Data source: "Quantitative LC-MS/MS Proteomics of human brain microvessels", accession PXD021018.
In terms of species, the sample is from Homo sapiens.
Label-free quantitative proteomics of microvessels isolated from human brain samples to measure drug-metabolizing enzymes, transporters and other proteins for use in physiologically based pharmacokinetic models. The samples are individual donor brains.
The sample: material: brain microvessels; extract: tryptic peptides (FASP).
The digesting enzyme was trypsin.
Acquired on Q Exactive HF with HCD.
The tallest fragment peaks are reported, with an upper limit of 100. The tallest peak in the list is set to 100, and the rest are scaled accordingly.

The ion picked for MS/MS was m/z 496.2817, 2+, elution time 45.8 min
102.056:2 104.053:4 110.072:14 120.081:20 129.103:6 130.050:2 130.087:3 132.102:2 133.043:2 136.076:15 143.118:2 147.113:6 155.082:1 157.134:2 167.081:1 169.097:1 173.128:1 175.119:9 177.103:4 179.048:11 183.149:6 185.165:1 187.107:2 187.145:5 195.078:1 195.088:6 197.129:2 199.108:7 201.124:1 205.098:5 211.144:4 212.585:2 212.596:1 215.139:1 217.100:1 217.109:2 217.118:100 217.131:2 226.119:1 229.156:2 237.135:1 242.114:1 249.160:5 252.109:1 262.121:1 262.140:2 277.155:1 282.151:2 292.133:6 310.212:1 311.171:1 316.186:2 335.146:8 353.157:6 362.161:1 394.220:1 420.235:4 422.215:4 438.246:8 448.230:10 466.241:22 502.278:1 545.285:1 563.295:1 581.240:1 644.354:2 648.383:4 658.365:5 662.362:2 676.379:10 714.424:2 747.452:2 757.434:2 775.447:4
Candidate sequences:
1) HGGTIPIVPT	0.99
Mods: none
Chemical formula: C45H74N12O13
Calculated monoisotopic mass: 990.5498 Da
Matched intensity: 60%
Peak labels: 102.056: y_1-H2O+, 110.072: immonium H, 183.149: internal IP-CO, 187.145: internal TI-CO, 195.088: b_2+, 197.129: internal VP, 199.108: y_2-H2O+, 211.144: internal IP, 215.139: internal TI, 217.118: y_2+, 252.109: b_3+, 282.151: b_6++, 310.212: internal PIV, 316.186: y_3+, 335.146: b_4-H2O+, 353.157: b_4+, 438.246: a_5+, 448.230: b_5-H2O+, 466.241: b_5+, 545.285: b_6-H2O+, 563.295: b_6+, 648.383: a_7+, 658.365: b_7-H2O+, 676.379: b_7+, 747.452: a_8+, 757.434: b_8-H2O+, 775.447: b_8+